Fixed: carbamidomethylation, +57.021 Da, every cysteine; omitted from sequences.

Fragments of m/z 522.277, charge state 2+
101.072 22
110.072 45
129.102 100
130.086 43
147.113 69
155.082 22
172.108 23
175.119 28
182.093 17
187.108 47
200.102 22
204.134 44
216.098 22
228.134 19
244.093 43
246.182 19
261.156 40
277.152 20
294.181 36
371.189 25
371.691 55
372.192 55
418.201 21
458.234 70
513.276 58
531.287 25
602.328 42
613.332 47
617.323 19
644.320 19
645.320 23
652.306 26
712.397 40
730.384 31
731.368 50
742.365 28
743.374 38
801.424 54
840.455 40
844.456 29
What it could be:
#1 QAINNELNK [confident]
Theoretical neutral mass: 1042.5407 Da
Share of listed intensity explained: 35%
Order not shown by the fragments: Q1-A2, N5-L7
Explained peaks:
- y1, 147.113
- y2, 261.156
- y5, 617.323
- y6, 731.368
- y7, 844.456
- b2, 200.102
- y1-H2O, 129.102
- y1-NH3, 130.086
- b2-H2O, 182.093
- b6-H2O, 652.306
- a1, 101.072
- a2, 172.108
- precursor-H2O 2+, 513.276
Probably co-isolated: NEAQAIAGDR/2 at m/z 522.76, with y1 175.119, b2 244.093, y4 418.201, y5 531.287, y6 602.328, y7 730.384, y8 801.424

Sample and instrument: Protease used: trypsin. The peptide ions were fragmented by HCD.